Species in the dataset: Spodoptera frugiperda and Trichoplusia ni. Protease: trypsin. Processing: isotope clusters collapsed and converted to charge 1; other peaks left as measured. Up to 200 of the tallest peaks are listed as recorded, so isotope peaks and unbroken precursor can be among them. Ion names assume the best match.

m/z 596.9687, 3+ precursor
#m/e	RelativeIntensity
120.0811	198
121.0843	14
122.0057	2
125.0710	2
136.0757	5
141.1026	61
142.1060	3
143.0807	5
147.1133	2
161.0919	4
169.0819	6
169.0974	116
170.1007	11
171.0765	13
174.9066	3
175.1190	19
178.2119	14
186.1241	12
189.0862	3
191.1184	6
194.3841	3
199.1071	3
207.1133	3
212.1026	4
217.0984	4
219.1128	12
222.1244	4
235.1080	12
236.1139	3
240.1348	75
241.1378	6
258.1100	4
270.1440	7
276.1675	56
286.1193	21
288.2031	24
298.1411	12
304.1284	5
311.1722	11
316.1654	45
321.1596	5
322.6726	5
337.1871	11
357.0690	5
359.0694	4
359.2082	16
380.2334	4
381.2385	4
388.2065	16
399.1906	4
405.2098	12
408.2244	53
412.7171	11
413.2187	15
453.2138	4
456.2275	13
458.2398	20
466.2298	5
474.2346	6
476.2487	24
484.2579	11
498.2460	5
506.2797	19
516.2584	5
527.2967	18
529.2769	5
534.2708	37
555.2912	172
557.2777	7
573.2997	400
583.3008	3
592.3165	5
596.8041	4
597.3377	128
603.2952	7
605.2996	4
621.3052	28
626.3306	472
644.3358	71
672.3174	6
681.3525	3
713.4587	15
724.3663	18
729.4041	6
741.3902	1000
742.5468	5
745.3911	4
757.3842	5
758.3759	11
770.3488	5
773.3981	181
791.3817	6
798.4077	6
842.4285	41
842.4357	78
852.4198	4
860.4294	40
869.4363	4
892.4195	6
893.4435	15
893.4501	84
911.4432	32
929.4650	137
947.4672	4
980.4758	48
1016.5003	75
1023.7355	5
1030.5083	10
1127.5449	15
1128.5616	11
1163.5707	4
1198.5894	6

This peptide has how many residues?
The peptide has 18 residues.

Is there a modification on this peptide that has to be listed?
The answer is no.

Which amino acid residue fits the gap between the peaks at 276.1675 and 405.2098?
Observed 129.0423, residue mass 129.0426, matched to glutamate (E).

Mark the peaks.
  175.1190 y_1 +R
  276.1675 y_2 +T
  405.2098 y_3 +E
  476.2487 y_4 +A
  573.2997 y_5 +P
  644.3358 y_6 +A
  322.6726 y_6^2
  741.3902 y_7 +P
  842.4357 y_8 +T
  929.4650 y_9 +S
  1016.5003 y_10 +S
  1163.5707 y_11 +F
  169.0974 b_2 +PA
  240.1348 b_3 +A
  337.1871 b_4 +P
  408.2244 b_5 +A
  555.2912 b_6 +F
  626.3306 b_7 +A
  773.3981 b_8 +F
  860.4294 b_9 +S
  947.4672 b_10 +S
  458.2398 y_4-H2O
  724.3663 y_7-NH3
  412.7171 y_8-H2O^2
  222.1244 b_3-H2O
  1030.5083 b_11-H2O
  1127.5449 b_12-H2O
  1198.5894 b_13-H2O
  141.1026 a_2
  527.2967 a_6
  143.0807 int(AA)
  161.0919 int(ST-CO)
  171.0765 int(ST-H2O)
  189.0862 int(ST)
  191.1184 int(AF-CO)
  199.1071 int(TP)
  207.1133 int(FS-CO)
  217.0984 int(FS-H2O)
  219.1128 int(AF)
  235.1080 int(FS)
  270.1440 int(TPA)
  298.1411 int(PAE)
  311.1722 int(AAPA)
  316.1654 int(PAF)
  399.1906 int(PAET)
  453.2138 int(FAFS)
  466.2298 int(PAPAE)
  534.2708 int(PAFAF)
  621.3052 int(PAFAFS)
  120.0811 imm. F
  121.0843 imm. F 13C
  142.1060 a_2 13C
  170.1007 b_2 13C
  236.1139 int(FS) 13C
  241.1378 b_3 13C

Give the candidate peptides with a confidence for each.
PAAPAFAFSSTPAPAETR
Conf.: firm

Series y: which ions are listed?
y1, y2, y3, y4, y5, y6, y7, y8, y9, y10 and y11.

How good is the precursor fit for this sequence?
By calculation the m/z is 596.9687, which means an error of 0.0 ppm.